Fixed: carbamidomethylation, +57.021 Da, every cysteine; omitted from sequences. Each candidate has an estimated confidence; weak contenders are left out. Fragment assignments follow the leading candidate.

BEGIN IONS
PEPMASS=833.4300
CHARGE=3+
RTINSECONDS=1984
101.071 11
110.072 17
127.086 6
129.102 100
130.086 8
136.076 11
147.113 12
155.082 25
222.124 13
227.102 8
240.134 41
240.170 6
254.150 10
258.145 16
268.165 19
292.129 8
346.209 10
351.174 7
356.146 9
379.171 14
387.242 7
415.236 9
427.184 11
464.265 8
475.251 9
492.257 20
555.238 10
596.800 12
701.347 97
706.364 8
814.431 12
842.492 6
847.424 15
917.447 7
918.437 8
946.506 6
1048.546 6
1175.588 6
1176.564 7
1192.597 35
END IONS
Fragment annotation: y1 +K at 147.11 | y3 +AQ at 346.21 | y4 +E at 475.25 | y6 +PE at 701.35 | y6(2+) at 351.17 | y7 +I at 814.43 | b2 +EK at 258.15 | b10 at 1192.60 | b10(2+) at 596.80 | y1-H2O at 129.10 | y1-NH3 at 130.09 | b2-H2O at 240.13 | b5-H2O(2+) at 254.15 | PG-CO internal at 127.09 | PG internal at 155.08 | PE internal at 227.10 | PGI internal at 268.17 | YQ internal at 292.13 | PEE internal at 356.15 | PGSH internal at 379.17 | PGIF internal at 415.24 | PEEA internal at 427.18 | PGSHI internal at 492.26 | PEEAQ internal at 555.24 | Q immonium at 101.07 | H immonium at 110.07 | Y immonium at 136.08
Possible identities: {"EKPGIFYQQTLPGSHIPEEAQK selected as M+1": "good"}
PTMs: none
Elemental formula: C113H173N29O35
Monoisotopic mass: 2496.2649 Da
Bond coverage: 7 of 21
From protein: Centrosome-associated protein ALMS1 (ALMS1, Q8TCU4)
Taxon: Homo sapiens
Order taken from the database: E1-K2, P3-T10, L11-H15, P17-E18, A20-Q21

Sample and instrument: Sample from Homo sapiens. Sample conditions: material: ejaculated spermatozoa. Proteolysis was carried out with trypsin. How were the ions fragmented? By HCD.